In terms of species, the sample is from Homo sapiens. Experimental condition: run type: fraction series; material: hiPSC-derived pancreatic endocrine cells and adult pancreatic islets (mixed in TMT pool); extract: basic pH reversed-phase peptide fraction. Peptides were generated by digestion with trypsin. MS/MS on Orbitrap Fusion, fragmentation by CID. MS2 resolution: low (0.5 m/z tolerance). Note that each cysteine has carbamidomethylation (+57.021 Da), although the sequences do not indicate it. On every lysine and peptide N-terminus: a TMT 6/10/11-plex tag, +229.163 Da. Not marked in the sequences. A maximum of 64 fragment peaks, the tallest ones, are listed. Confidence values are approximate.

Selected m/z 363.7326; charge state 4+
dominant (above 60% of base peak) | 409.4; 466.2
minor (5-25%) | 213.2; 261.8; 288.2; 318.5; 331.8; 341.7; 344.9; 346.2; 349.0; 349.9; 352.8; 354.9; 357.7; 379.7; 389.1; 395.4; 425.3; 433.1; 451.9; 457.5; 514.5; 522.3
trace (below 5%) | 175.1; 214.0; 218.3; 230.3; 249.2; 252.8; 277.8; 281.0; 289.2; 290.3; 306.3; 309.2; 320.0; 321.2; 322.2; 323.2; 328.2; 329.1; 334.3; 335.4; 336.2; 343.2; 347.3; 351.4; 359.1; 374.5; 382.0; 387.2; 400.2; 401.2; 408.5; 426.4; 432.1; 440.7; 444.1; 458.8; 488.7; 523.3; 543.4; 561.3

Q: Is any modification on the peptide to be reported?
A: No.

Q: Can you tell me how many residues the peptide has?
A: 8 amino acid residues.

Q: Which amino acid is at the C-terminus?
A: Arginine, i.e. R.

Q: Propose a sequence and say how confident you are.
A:
  TKELPHLR - almost certain

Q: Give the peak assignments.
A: 175.1 is y1, 261.8 is y4++, 288.2 is y2, 318.5 is y5++, 344.9 is b2++, 389.1 is b6+++, 409.4 is b3++, 425.3 is y3, 426.4 is y3 iso1, 466.2 is b4++, 522.3 is y4, 523.3 is y4 iso1

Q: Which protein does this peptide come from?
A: Unconventional myosin-Va (MYO5A, Q9Y4I1), residues 56 to 63.